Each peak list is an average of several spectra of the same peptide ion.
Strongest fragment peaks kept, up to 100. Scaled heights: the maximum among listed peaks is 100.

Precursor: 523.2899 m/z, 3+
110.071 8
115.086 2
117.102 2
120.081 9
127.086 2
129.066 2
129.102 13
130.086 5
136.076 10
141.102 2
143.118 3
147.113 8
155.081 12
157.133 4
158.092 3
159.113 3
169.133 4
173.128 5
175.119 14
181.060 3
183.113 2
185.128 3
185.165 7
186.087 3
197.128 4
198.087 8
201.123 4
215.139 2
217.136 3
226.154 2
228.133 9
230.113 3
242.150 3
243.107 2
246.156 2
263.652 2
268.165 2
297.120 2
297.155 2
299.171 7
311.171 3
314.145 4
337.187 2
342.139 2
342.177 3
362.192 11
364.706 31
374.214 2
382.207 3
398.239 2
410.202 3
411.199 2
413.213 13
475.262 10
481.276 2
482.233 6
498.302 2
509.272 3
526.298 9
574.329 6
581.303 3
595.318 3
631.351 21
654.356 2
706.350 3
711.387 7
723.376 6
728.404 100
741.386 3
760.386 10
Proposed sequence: VQNALQSVPGVTQAR (confidence 99%)
Modifications: none; Share of listed intensity explained: 65%; Cleavages seen: 13 of 14; Order not fixed by the main ion series: V1-Q2
Matched peaks: {"internal PG-CO": 127.086, "internal PG": 155.081, "internal AL-CO": 157.133, "y1-NH3": 158.092, "internal VP-CO": 169.133, "internal VT-CO": 173.128, "y1": 175.119, "internal VT-H2O": 183.113, "internal AL": 185.128, "internal NA": 186.087, "internal VP": 197.128, "internal VT": 201.123, "b2": 228.133, "internal TQ": 230.113, "internal LQ": 242.150, "internal QN": 243.107, "y2": 246.156, "internal NAL": 299.171, "internal QNA": 314.145, "b3": 342.177, "y7²⁺": 364.706, "y3": 374.214, "b4": 413.213, "y4": 475.262, "a5": 498.302, "b5-NH3": 509.272, "b5": 526.298, "y5": 574.329, "y6": 631.351, "b6": 654.356, "b7-H2O": 723.376, "y7": 728.404, "b7": 741.386}

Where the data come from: The origin of the sample is Escherichia coli. The method of fragmentation was HCD.